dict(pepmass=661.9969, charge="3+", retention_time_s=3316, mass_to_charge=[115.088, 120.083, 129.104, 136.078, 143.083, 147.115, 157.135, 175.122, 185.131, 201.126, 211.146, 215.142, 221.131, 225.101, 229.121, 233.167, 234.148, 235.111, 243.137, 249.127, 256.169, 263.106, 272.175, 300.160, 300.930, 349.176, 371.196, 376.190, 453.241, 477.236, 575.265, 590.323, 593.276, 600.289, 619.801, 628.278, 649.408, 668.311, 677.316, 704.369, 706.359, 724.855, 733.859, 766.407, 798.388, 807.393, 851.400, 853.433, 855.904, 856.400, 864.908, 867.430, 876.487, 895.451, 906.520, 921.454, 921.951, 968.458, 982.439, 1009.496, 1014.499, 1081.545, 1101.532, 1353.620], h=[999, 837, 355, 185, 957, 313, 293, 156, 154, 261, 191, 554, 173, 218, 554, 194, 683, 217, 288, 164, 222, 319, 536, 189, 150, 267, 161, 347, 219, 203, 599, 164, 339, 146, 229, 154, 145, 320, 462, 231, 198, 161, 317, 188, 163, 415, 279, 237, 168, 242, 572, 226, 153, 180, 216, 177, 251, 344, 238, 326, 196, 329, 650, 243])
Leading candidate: AALDFLN[Deamidated]HSFYNLQDSK, near certain
Formula: C90H130N22O29
Theoretical neutral mass: 1982.9374 Da
Intensity explained: 66%
Species: Carnobacterium maltaromaticum
Precursor neutral mass: 1982.969 Da
Residues the ladder does not order: none
Peak identities: [(115.088, "a2+"), (143.083, "b2+"), (120.083, "imm. F"), (234.148, "y2+"), (1101.532, "y9+"), (864.908, "y14++"), (229.121, "int LD"), (677.316, "y11++"), (807.393, "y13++"), (129.104, "y1-H2O+"), (376.190, "int LDF"), (668.311, "y11-H2O++"), (263.106, "int DF"), (733.859, "y12++"), (147.115, "y1+"), (157.135, "int AL-CO"), (349.176, "y3+"), (201.126, "int LD-CO"), (921.951, "y15++ M+1"), (1353.620, "y11+"), (856.400, "y14-NH3++"), (704.369, "y6+"), (619.801, "y10++"), (867.430, "y7+"), (256.169, "b3+"), (225.101, "int HS"), (235.111, "int SF"), (477.236, "y4+"), (1014.499, "y8+"), (300.160, "int ALD"), (136.078, "imm. Y"), (921.454, "y15++"), (855.904, "y14-H2O++"), (590.323, "y5+"), (798.388, "y13-H2O++"), (724.855, "y12-H2O++"), (371.196, "b4+"), (185.131, "int AL")]

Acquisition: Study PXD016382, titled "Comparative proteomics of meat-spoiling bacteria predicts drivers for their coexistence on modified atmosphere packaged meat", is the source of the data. The sample: material: bacterial cells; medium: meat simulation medium; time: exponential growth phase. The digestion used trypsin. Fragment spectra were generated by HCD and measured on Q Exactive HF-X.